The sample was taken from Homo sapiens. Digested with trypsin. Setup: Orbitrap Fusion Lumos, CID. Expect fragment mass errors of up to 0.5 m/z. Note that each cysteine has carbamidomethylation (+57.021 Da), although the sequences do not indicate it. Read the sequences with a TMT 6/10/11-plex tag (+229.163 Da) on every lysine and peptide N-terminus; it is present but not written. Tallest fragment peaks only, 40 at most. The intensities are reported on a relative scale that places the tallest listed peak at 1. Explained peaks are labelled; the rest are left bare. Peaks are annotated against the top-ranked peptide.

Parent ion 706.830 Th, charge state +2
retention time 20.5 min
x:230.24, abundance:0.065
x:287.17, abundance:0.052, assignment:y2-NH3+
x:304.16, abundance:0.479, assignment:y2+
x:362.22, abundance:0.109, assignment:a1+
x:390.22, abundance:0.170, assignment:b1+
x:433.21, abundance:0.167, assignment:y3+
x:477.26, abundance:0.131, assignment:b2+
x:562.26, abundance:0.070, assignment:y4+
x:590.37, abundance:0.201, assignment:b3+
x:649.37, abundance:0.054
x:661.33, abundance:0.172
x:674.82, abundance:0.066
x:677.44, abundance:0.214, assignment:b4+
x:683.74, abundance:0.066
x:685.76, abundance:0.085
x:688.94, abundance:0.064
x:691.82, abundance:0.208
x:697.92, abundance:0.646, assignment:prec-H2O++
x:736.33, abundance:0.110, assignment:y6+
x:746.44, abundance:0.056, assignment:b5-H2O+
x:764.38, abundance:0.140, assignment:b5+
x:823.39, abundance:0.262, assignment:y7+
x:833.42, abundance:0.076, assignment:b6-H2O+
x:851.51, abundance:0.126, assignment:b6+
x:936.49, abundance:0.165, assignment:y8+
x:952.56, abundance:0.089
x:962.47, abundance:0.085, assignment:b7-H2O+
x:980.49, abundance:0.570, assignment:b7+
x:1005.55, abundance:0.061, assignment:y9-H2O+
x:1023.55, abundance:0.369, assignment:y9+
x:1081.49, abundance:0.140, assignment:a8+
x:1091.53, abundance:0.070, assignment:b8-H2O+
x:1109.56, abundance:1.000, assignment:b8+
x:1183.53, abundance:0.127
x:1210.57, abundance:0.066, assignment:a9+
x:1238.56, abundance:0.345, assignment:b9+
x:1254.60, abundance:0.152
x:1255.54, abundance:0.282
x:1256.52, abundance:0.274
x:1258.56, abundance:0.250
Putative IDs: {"CSLSSSEEER": 0.99}
Modified residues: only the fixed ones; Theoretical neutral mass: 1411.6452 Da; Cleavages seen: 9 of 9; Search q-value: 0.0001; Organism: Homo sapiens; Measured neutral mass: 1411.645 Da; Order not shown by the fragments: none